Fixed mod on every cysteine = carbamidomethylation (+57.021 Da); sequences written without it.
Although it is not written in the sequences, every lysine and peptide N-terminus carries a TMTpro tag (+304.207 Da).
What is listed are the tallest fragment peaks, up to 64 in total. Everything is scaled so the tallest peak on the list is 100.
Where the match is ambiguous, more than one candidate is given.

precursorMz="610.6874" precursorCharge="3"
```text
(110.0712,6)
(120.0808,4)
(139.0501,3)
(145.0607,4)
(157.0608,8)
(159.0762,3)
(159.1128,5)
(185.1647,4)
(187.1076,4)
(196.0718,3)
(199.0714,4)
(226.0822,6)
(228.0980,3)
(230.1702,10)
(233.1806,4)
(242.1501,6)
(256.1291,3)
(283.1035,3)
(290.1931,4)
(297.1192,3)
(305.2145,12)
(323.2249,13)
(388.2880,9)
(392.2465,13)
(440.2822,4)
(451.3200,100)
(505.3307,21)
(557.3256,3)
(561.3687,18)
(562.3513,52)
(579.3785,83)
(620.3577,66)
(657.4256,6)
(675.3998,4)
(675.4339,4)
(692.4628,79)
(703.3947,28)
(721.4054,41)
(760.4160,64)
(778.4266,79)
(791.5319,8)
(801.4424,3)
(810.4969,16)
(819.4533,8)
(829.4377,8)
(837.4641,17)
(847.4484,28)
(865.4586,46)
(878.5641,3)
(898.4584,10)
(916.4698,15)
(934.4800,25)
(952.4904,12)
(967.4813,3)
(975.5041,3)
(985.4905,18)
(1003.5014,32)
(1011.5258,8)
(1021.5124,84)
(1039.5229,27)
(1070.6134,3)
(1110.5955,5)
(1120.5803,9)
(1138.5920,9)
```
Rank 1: SLDTGSSSVLQK (0.99)
PTMs: only the fixed ones
Molecular formula: C66[13C]14H138N16[15N]4O27
Calculated mass: 1829.0391 Da
Cleavages seen: 11 of 11
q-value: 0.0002
Peak assignments:
m/z 451.32: y1+
m/z 1021.51: b8-H2O+
m/z 579.38: y2+
m/z 778.43: b5+
m/z 692.46: y3+
m/z 620.36: b3+
m/z 760.42: b5-H2O+
m/z 562.35: y2-NH3+
m/z 865.46: b6+
m/z 721.41: b4+
m/z 703.39: b4-H2O+
m/z 847.45: b6-H2O+
m/z 1039.52: b8+
m/z 934.48: b7-H2O+
m/z 505.33: b2+
m/z 561.37: y2-H2O+
m/z 837.46: a6+
m/z 392.25: b1+
m/z 952.49: b7+
m/z 305.21: cleaved tag
m/z 1120.58: b9-H2O+
m/z 1138.59: b9+
m/z 1011.53: a8+
m/z 791.53: y4+
m/z 242.15: int(LQ)
m/z 1110.60: a9+
m/z 159.11: int(SV-CO)
m/z 145.06: int(GS)
m/z 290.19: y2++
m/z 187.11: int(SV)
m/z 675.43: y3-NH3+
m/z 878.56: y5+
m/z 159.08: int(TG)

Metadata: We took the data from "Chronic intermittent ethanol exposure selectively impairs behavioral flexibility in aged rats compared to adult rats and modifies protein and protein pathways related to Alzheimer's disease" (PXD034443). organism=Rattus norvegicus. The proteins were cleaved with trypsin. Measurements were performed with Q Exactive HF as the instrument.